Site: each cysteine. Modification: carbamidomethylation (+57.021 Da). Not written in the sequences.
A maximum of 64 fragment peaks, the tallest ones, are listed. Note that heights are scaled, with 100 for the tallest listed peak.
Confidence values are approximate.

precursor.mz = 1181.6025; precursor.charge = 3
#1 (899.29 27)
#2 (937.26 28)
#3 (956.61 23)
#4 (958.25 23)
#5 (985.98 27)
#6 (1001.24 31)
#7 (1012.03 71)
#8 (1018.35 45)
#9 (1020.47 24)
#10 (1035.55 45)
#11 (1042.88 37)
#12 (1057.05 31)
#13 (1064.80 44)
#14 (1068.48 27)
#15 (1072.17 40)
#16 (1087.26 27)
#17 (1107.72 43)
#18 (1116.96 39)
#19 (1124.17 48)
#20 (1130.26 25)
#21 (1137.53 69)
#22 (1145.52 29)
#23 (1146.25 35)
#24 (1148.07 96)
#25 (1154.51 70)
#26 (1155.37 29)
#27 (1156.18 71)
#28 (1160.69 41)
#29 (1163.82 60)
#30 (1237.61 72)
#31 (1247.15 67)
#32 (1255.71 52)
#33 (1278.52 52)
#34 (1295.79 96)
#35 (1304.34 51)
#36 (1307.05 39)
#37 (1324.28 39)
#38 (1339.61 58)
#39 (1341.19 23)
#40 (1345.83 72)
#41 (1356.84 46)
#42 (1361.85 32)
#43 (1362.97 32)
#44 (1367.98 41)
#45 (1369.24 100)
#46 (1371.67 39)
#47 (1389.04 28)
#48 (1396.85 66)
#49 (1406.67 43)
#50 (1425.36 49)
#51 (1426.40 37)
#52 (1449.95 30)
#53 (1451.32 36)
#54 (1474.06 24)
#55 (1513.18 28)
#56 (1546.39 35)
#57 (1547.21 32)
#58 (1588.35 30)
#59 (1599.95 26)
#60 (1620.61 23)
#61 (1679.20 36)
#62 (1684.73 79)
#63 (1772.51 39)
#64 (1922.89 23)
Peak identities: y8 937.26; y13 1620.61; y27³⁺ 1068.48; b17 1922.89; b18²⁺ +F 1035.55; b21²⁺ +MEY 1247.15; b24²⁺ +IEG 1396.85; b25²⁺ +G 1425.36; b27²⁺ +EL 1546.39; b29²⁺ +FE 1684.73
What it could be:
1. NLIQLYAAIETSHEIILFMEYIEGGELFER(cit) | very low, 35%
Observed mass: 3541.786 Da

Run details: The protein sample was treated with trypsin for digestion. Fragmentation | CID. Fragment tolerance: 0.5 m/z.